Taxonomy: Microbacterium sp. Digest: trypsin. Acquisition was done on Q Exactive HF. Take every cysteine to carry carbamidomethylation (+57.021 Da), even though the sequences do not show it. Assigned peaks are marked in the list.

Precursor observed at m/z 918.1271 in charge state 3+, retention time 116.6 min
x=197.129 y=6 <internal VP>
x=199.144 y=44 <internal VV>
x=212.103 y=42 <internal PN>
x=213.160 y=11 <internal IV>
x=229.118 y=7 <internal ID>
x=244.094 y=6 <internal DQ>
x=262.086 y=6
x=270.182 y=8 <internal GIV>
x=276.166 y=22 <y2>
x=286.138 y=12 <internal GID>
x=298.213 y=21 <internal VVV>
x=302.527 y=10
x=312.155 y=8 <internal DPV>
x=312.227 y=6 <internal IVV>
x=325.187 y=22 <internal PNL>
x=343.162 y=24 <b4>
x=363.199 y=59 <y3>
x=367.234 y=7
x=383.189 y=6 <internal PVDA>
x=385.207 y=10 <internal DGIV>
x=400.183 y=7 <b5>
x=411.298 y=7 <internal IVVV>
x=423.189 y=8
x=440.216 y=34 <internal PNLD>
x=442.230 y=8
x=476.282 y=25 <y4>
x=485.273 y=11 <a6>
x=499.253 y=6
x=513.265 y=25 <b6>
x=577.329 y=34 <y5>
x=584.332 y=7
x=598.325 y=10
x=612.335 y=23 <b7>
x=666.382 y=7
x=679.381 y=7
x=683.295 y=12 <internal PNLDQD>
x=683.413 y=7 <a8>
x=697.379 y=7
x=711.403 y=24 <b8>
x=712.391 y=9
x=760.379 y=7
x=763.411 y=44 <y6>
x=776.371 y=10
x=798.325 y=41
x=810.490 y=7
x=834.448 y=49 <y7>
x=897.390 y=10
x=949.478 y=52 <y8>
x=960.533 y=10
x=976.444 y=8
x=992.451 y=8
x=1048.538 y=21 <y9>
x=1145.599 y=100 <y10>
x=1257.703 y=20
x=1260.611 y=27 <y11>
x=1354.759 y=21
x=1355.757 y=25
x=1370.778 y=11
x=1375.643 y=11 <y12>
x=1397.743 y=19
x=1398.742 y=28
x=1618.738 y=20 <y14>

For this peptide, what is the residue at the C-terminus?
Arginine, written R.

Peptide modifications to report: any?
The answer is no.

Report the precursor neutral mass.
Result 2751.359 Da; calc: (m/z − 1.00728) × 3.

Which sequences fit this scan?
{"GGIDGIVVVPNLDQDDPVDAWTISTR": "probable"}

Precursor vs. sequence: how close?
Calculation gives m/z 918.1311, hence an error of -4.4 ppm.

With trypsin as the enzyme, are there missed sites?
No.